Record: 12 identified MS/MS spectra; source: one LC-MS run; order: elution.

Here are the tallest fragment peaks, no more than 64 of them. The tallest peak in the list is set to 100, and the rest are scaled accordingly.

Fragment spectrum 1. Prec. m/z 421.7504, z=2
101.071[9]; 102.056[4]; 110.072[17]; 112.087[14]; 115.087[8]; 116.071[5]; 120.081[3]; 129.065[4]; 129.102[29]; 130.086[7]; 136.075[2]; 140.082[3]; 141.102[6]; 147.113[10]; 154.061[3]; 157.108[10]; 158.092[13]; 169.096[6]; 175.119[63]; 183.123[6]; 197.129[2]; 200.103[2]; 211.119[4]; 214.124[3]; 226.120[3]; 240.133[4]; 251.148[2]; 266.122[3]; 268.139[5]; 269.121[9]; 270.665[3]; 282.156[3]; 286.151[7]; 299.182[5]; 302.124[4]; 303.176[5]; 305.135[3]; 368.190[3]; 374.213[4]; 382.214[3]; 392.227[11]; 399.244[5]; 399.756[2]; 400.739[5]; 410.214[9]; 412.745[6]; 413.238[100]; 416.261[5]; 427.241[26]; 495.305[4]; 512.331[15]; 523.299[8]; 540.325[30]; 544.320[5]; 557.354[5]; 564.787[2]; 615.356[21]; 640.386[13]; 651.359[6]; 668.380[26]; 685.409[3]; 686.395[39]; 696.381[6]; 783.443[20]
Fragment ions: 101.071 [Q immonium] | 112.087 [R-NH3 immonium] | 157.108 [y1-H2O] | 158.092 [y1-NH3] | 175.119 [y1] | 200.103 [AQ internal] | 211.119 [b2-NH3] | 214.124 [b4++] | 270.665 [b5++] | 282.156 [b3-NH3] | 286.151 [y2-NH3] | 299.182 [b3] | 303.176 [y2] | 399.244 [a4] | 410.214 [b4-NH3] | 412.745 [precursor-H2O++] | 413.238 [precursor-NH3++] | 416.261 [y3] | 427.241 [b4] | 512.331 [a5] | 523.299 [b5-NH3] | 540.325 [b5] | 544.320 [y4] | 615.356 [y5] | 640.386 [a6] | 651.359 [b6-NH3] | 668.380 [b6] | 686.395 [y6]
Peptide: RAAQLQR - 0.99
Molecular formula: C34H63N15O10; Intensity explained: 68%; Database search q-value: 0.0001; Neutral mass: 841.486 Da

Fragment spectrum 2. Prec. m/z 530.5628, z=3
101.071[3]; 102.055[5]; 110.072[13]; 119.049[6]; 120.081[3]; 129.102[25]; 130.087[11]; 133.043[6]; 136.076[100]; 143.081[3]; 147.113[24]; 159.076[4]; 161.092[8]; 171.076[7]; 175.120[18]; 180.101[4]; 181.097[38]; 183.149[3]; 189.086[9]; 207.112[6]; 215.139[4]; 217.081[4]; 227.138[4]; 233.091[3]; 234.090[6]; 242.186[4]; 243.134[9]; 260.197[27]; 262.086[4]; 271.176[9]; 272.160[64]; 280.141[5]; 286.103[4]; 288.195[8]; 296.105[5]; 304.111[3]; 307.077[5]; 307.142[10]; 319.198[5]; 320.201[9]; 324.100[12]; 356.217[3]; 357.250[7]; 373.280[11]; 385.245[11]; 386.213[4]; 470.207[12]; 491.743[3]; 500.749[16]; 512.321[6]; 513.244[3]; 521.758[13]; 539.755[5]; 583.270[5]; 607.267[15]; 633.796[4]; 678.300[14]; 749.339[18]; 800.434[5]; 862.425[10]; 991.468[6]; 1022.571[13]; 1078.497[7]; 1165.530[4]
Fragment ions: 102.055 [E immonium] | 110.072 [H immonium] | 129.102 [y1-H2O] | 130.087 [y1-NH3] | 133.043 [C(cam) immonium] | 136.076 [Y immonium] | 147.113 [y1] | 280.141 [AAH internal] | 296.105 [a2] | 307.142 [y2] | 324.100 [b2] | 470.207 [y3] | 539.755 [y9++] | 583.270 [y10++] | 607.267 [y4] | 633.796 [y11++] | 678.300 [y5] | 749.339 [y6] | 862.425 [y7] | 991.468 [y8] | 1078.497 [y9] | 1165.530 [y10]
Peptide: YC(cam)TSSELAAHYC(cam)K - 0.99
Molecular formula: C67H100N18O23S2; Intensity explained: 45%; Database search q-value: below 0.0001; Neutral mass: 1588.667 Da

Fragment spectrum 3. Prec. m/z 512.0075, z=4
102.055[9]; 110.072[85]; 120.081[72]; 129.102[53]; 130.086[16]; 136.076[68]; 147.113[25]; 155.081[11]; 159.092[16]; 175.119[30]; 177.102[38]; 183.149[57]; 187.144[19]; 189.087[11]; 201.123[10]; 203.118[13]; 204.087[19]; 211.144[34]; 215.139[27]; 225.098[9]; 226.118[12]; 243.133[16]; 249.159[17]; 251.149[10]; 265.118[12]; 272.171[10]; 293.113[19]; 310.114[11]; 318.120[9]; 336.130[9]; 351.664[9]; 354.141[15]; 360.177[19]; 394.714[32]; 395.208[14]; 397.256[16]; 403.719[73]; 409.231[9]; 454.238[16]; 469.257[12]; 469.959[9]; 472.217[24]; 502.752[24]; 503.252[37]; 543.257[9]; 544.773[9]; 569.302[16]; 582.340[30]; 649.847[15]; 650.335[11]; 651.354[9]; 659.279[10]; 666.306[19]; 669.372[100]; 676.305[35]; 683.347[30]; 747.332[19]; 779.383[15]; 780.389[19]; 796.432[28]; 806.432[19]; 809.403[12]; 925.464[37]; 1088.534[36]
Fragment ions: 102.055 [E immonium] | 110.072 [H immonium] | 120.081 [F immonium] | 129.102 [y1-H2O] | 130.086 [y1-NH3] | 136.076 [Y immonium] | 147.113 [y1] | 177.102 [a2] | 310.114 [GDH internal] | 397.256 [y3] | 454.238 [y8-H2O++] | 472.217 [NKND internal] | 503.252 [PLYE internal] | 544.773 [y9++] | 569.302 [y5] | 649.847 [y11++] | 659.279 [b6-NH3] | 676.305 [b6] | 683.347 [y6] | 796.432 [y7] | 1088.534 [y9]
Peptide: GFNKNDAPLYEINGDHLK - 0.99
Molecular formula: C91H137N25O29; Intensity explained: 42%; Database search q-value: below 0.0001; Neutral mass: 2044.001 Da

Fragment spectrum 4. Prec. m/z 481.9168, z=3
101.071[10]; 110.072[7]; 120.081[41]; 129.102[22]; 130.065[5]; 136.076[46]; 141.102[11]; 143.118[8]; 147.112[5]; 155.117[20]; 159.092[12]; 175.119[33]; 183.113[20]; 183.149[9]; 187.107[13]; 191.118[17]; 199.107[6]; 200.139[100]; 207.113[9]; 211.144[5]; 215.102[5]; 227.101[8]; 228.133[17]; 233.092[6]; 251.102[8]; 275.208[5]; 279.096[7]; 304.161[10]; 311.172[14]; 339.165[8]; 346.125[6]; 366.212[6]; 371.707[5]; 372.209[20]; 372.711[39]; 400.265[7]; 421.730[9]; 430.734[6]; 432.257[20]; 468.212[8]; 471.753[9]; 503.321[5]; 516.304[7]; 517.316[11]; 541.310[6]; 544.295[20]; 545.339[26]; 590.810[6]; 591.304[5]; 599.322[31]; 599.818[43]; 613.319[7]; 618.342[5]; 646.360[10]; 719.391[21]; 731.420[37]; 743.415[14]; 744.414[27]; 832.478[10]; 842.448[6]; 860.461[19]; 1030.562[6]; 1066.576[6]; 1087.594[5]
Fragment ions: 120.081 [F immonium] | 129.102 [y1-H2O] | 136.076 [Y immonium] | 147.112 [y1] | 251.102 [a2] | 275.208 [y2] | 279.096 [b2] | 503.321 [y4] | 618.342 [y5] | 719.391 [y6] | 832.478 [y7] | 1066.576 [y9]
Peptide: YDVSFITDEVKK - 0.99
Molecular formula: C66H102N14O22; Intensity explained: 19%; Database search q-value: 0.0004; Neutral mass: 1442.729 Da
Likely also present: NIQGGLEWLKER [z=3] - 175.119 [y1] | 228.133 [b2] | 304.161 [y2] | 432.257 [y3] | 545.339 [y4] | 731.420 [y5] | 860.461 [y6] | 1030.562 [y8] | 1087.594 [y9]

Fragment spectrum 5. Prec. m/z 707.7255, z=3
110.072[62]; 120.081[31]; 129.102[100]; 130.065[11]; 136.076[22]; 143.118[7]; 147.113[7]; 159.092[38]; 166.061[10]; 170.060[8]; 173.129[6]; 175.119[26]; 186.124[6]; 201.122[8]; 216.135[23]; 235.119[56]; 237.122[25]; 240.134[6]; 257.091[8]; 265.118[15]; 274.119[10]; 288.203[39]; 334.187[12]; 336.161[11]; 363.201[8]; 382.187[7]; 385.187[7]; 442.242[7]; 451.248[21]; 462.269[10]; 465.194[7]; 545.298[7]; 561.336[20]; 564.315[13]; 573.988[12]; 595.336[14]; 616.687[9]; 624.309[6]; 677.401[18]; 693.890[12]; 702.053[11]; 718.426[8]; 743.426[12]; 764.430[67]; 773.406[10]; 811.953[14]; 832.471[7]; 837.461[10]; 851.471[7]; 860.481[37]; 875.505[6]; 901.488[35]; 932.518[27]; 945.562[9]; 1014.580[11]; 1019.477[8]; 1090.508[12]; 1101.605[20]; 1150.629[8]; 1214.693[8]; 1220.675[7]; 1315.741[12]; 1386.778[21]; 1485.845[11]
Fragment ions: 110.072 [H immonium] | 120.081 [F immonium] | 159.092 [W immonium] | 173.129 [LS-CO internal] | 175.119 [y1] | 201.122 [LS internal] | 216.135 [SK internal] | 235.119 [PH internal] | 274.119 [b2] | 288.203 [y2] | 334.187 [PHV internal] | 385.187 [b3-NH3] | 442.242 [y7-H2O++] | 451.248 [y7++] | 545.298 [b10-H2O++] | 564.315 [y4] | 573.988 [y15+++] | 616.687 [y16+++] | 677.401 [y5] | 693.890 [y12++] | 702.053 [precursor-NH3+++] | 743.426 [y13++] | 764.430 [y6] | 811.953 [y14++] | 851.471 [y15-H2O++] | 860.481 [y15++] | 901.488 [y7] | 1014.580 [y8] | 1101.605 [y9] | 1214.693 [y10] | 1220.675 [b11] | 1315.741 [y11] | 1386.778 [y12] | 1485.845 [y13]
Peptide: WSKPHVATLSLHSLFELR - 0.99
Molecular formula: C99H153N27O25; Intensity explained: 63%; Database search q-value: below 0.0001; Neutral mass: 2120.155 Da

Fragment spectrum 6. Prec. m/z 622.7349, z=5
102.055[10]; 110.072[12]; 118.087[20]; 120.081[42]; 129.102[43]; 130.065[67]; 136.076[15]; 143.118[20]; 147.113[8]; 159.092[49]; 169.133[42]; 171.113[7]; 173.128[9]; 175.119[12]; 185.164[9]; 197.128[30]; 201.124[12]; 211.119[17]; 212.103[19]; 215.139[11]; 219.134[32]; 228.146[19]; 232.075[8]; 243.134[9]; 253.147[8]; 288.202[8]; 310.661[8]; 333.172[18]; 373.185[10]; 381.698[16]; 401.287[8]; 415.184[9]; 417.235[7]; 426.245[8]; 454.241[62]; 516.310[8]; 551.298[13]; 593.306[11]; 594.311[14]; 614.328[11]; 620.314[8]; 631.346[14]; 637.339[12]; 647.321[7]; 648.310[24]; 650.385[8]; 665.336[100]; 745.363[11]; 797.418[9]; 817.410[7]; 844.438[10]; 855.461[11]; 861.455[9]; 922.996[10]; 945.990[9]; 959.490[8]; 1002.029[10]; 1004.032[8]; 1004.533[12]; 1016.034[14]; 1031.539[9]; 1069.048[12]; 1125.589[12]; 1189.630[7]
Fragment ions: 102.055 [E immonium] | 110.072 [H immonium] | 118.087 [y1] | 120.081 [F immonium] | 159.092 [W immonium] | 169.133 [PV-CO internal] | 197.128 [PV internal] | 201.124 [y2-H2O] | 211.119 [b2-NH3] | 212.103 [PN internal] | 215.139 [IE-CO internal] | 219.134 [y2] | 228.146 [b2] | 243.134 [IE internal] | 333.172 [b6++] | 373.185 [b7-NH3++] | 381.698 [b7++] | 415.184 [IEGD internal] | 426.245 [a4] | 454.241 [b4] | 551.298 [b5] | 637.339 [a6] | 647.321 [b6-H2O] | 648.310 [b6-NH3] | 665.336 [b6] | 745.363 [b7-NH3] | 797.418 [y13++] | 844.438 [b8-NH3] | 861.455 [b8] | 1004.032 [b19++] | 1004.533 [b19++ 13C]
Peptide: ARPEPNPVIEGDLKPAKHGTRFFFWTV - 0.90
Molecular formula: C146H217N39O37; Intensity explained: 61%; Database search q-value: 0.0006; Neutral mass: 3108.638 Da

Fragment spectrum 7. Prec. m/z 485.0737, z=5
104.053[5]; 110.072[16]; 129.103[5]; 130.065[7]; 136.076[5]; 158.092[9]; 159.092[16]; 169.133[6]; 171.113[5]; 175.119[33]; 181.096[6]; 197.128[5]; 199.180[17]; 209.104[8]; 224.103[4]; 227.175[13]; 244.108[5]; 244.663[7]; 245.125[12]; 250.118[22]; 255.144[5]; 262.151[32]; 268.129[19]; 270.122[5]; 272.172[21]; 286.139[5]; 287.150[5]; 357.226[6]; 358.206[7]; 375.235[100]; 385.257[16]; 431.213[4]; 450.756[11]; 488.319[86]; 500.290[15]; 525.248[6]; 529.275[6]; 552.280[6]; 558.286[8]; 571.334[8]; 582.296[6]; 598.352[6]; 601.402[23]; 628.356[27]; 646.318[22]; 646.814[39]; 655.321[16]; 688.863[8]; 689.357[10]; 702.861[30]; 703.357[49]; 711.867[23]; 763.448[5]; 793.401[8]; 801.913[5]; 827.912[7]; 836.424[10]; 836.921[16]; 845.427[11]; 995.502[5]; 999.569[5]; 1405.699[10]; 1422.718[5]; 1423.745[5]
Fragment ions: 110.072 [H immonium] | 158.092 [y1-NH3] | 159.092 [W immonium] | 175.119 [y1] | 199.180 [LL-CO internal] | 227.175 [LL internal] | 244.663 [y4++] | 245.125 [y2-NH3] | 262.151 [y2] | 268.129 [PTS-H2O internal] | 286.139 [PTS internal] | 287.150 [a2] | 357.226 [y3-H2O] | 358.206 [y3-NH3] | 375.235 [y3] | 488.319 [y4] | 525.248 [b4-H2O] | 582.296 [b9-NH3++] | 601.402 [y5] | 646.318 [b10-H2O++] | 646.814 [b10-NH3++] | 655.321 [b10++] | 702.861 [b11-H2O++] | 703.357 [b11-NH3++] | 711.867 [b11++] | 793.401 [b6] | 801.913 [b13-H2O++] | 845.427 [b14-H2O++] | 1405.699 [b11-NH3] | 1422.718 [b11]
Peptide: QWLDLHLHHEIPTSLLILSR - 0.90
Molecular formula: C112H177N31O29; Intensity explained: 69%; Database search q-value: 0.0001; Neutral mass: 2420.332 Da

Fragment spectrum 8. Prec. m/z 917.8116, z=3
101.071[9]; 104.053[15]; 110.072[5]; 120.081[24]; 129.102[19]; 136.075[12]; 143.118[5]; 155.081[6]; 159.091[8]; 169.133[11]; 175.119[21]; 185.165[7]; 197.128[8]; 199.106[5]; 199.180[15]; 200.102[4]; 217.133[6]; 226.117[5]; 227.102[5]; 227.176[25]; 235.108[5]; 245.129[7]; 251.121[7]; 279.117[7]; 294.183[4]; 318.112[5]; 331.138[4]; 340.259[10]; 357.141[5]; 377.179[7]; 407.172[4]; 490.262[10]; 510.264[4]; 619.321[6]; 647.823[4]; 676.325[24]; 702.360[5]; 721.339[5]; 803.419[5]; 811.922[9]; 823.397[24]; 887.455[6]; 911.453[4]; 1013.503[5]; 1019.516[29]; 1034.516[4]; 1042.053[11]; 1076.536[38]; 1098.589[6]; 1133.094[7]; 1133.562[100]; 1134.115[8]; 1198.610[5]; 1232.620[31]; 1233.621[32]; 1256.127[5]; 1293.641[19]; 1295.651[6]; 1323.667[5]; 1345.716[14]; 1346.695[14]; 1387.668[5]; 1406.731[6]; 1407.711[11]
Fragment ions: 101.071 [Q immonium] | 104.053 [M immonium] | 120.081 [F immonium] | 155.081 [GP internal] | 169.133 [PV-CO internal] | 175.119 [y1] | 197.128 [PV internal] | 199.180 [IL-CO internal] | 200.102 [AQ internal] | 227.176 [IL internal] | 251.121 [FM-CO internal] | 279.117 [FM internal] | 377.179 [y3] | 407.172 [FMAG internal] | 490.262 [y4] | 510.264 [y9++] | 676.325 [y6] | 823.397 [y7] | 887.455 [b8] | 1019.516 [y9] | 1076.536 [y10] | 1133.562 [y11] | 1232.620 [y12] | 1233.621 [y12 13C] | 1293.641 [b12] | 1345.716 [y13] | 1406.731 [b13]
Peptide: LKEMAQSVFMAGILVGGPVFGELSDR - 0.99
Molecular formula: C123H199N31O36S2; Intensity explained: 67%; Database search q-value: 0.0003; Neutral mass: 2750.413 Da

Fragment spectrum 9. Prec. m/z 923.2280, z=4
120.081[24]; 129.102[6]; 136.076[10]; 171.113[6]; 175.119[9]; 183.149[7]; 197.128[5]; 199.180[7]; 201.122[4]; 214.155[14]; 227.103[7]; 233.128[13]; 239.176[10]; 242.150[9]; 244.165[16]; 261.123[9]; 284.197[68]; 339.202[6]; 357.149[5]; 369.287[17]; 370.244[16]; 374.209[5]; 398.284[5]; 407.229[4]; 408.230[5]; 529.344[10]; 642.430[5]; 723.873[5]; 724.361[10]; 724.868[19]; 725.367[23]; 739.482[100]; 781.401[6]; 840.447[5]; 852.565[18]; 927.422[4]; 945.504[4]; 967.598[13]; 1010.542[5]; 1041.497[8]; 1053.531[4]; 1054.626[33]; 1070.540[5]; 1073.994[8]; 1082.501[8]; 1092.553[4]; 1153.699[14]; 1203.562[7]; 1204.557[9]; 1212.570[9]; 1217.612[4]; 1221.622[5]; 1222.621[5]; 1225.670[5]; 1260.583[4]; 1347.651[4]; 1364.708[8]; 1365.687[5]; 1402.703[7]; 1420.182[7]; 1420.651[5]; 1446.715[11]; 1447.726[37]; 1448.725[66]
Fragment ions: 120.081 [F immonium] | 136.076 [Y immonium] | 175.119 [y1] | 201.122 [IS internal] | 214.155 [a2] | 233.128 [PY-CO internal] | 242.150 [b2] | 261.123 [PY internal] | 339.202 [PIQ internal] | 370.244 [y6++] | 374.209 [PYL internal] | 529.344 [y4] | 642.430 [y5] | 739.482 [y6] | 852.565 [y7] | 967.598 [y8] | 1053.531 [b9-NH3] | 1054.626 [y9] | 1070.540 [b9] | 1073.994 [b17-NH3++] | 1082.501 [b17++] | 1153.699 [y10] | 1203.562 [b19-H2O++] | 1212.570 [b19++] | 1217.612 [b10] | 1260.583 [b20-NH3++] | 1347.651 [b11-NH3] | 1364.708 [b11]
Peptide: QIISELRDDFFKFDDM(ox)FPYLVSDIPIQLLR - 0.90
Molecular formula: C172H261N39O49S; Intensity explained: 47%; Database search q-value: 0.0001; Neutral mass: 3688.883 Da

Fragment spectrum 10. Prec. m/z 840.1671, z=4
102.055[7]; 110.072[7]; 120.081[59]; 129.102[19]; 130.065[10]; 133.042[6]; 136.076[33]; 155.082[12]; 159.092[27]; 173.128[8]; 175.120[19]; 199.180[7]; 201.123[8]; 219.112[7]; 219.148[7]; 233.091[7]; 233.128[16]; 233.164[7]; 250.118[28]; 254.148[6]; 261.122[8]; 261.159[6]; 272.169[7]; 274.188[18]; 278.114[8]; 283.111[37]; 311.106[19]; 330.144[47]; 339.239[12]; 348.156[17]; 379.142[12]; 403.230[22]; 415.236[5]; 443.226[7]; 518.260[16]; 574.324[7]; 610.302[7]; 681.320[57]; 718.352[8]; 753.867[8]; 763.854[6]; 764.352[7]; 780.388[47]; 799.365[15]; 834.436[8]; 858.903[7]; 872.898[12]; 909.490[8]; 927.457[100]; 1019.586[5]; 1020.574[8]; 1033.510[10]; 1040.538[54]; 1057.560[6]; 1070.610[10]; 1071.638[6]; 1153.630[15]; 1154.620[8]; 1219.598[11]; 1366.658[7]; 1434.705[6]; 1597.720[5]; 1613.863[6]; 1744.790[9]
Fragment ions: 102.055 [E immonium] | 120.081 [F immonium] | 133.042 [C(cam) immonium] | 136.076 [Y immonium] | 159.092 [W immonium] | 173.128 [SL-CO internal] | 175.120 [y1] | 201.123 [SL internal] | 219.112 [AF internal] | 233.128 [YP-CO internal] | 233.164 [IF-CO internal] | 261.122 [YP internal] | 261.159 [IF internal] | 274.188 [y2] | 283.111 [a2] | 311.106 [b2] | 330.144 [PYS-H2O internal] | 339.239 [PLK internal] | 348.156 [PYS internal] | 379.142 [FC(cam)A internal] | 403.230 [y3] | 518.260 [y4] | 574.324 [PYSLL internal] | 610.302 [b9++] | 681.320 [y5] | 763.854 [b11++] | 764.352 [b11++ 13C] | 780.388 [y6] | 799.365 [b12++] | 872.898 [b13++] | 927.457 [y7] | 1033.510 [b8] | 1040.538 [y8] | 1153.630 [y9] | 1219.598 [b9] | 1366.658 [b10] | 1597.720 [b12] | 1613.863 [y13] | 1744.790 [b13]
Peptide: M(ox)YPLKPTWWFC(cam)AFPYSLLIFVYDEVR - 0.99
Molecular formula: C166H229N33O38S2; Intensity explained: 78%; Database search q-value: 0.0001; Neutral mass: 3356.639 Da

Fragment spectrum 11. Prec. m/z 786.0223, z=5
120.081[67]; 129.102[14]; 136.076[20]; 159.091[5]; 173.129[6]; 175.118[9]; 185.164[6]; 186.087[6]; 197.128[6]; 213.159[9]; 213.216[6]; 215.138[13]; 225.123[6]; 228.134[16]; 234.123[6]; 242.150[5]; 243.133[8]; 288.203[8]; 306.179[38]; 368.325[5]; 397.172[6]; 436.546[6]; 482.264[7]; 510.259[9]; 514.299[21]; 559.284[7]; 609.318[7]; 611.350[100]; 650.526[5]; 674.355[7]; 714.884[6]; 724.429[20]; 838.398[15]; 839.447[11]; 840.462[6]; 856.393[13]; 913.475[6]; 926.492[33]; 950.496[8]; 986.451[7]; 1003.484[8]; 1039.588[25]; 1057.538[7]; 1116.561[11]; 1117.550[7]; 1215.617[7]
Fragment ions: 120.081 [F immonium] | 175.118 [y1] | 185.164 [LV-CO internal] | 186.087 [QG internal] | 213.159 [LV internal] | 215.138 [a2] | 225.123 [b2-H2O] | 228.134 [LN internal] | 242.150 [LQ internal] | 243.133 [b2] | 288.203 [y2] | 306.179 [y5++] | 397.172 [b4-H2O] | 510.259 [b5-H2O] | 514.299 [y4] | 611.350 [y5] | 724.429 [y6] | 838.398 [b8-H2O] | 839.447 [y7] | 856.393 [b8] | 926.492 [y8] | 986.451 [b9-NH3] | 1003.484 [b9] | 1039.588 [y9] | 1116.561 [b10] | 1215.617 [b11]
Peptide: ELDGIDNVFLVVLNFGESSTVLNLQGIISDLPPELR - 0.90
Molecular formula: C177H285N43O57; Intensity explained: 76%; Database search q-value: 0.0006; Neutral mass: 3925.075 Da

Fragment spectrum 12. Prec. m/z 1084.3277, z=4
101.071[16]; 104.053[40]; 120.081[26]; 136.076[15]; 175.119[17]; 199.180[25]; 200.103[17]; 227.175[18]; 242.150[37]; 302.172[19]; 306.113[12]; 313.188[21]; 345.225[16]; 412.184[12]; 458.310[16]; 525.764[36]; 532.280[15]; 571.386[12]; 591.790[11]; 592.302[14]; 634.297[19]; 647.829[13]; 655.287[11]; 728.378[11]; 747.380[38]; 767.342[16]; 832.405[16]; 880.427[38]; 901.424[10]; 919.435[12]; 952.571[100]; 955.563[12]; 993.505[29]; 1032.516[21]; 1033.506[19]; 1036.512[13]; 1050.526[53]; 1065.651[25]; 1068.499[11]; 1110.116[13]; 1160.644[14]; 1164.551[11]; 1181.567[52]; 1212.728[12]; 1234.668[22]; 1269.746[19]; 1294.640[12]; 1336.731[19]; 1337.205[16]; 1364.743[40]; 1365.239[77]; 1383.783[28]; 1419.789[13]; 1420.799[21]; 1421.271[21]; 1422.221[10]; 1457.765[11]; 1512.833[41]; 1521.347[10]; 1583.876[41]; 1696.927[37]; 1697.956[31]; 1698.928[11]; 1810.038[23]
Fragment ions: 101.071 [Q immonium] | 104.053 [M immonium] | 120.081 [F immonium] | 136.076 [Y immonium] | 175.119 [y1] | 199.180 [a2] | 200.103 [QA internal] | 227.175 [b2] | 242.150 [QI internal] | 306.113 [SM(ox)A internal] | 313.188 [IQA internal] | 345.225 [y3] | 412.184 [FTY internal] | 458.310 [y4] | 532.280 [b5] | 571.386 [y5] | 880.427 [b8] | 952.571 [y8] | 993.505 [b9] | 1032.516 [b10-H2O] | 1033.506 [b10-NH3] | 1050.526 [b10] | 1065.651 [y9] | 1110.116 [y19++] | 1160.644 [y20++] | 1164.551 [b11-NH3] | 1181.567 [b11] | 1212.728 [y10] | 1269.746 [y11] | 1294.640 [b12] | 1364.743 [y24++] | 1365.239 [y24++ 13C] | 1383.783 [y12] | 1421.271 [y25++] | 1512.833 [y13] | 1583.876 [y14] | 1696.927 [y15] | 1810.038 [y16]
Peptide: LISM(ox)AYGQIGMIQALGGFFTYFVILAENGFLPFHLLGIR - 0.99
Molecular formula: C208H313N47O50S2; Intensity explained: 71%; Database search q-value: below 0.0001; Neutral mass: 4333.282 Da

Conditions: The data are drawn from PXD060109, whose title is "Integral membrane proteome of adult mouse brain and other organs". Sample: Mus musculus. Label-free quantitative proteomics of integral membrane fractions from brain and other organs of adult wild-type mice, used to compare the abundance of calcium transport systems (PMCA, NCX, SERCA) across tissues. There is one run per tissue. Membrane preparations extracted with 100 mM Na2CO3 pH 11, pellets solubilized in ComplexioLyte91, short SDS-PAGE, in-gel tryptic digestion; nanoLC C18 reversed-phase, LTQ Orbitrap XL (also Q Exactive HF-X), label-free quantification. Sample details: genotype: wild type; material: kidney; extract: integral membrane fraction (carbonate-extracted); time: adult. Digestion was done with trypsin.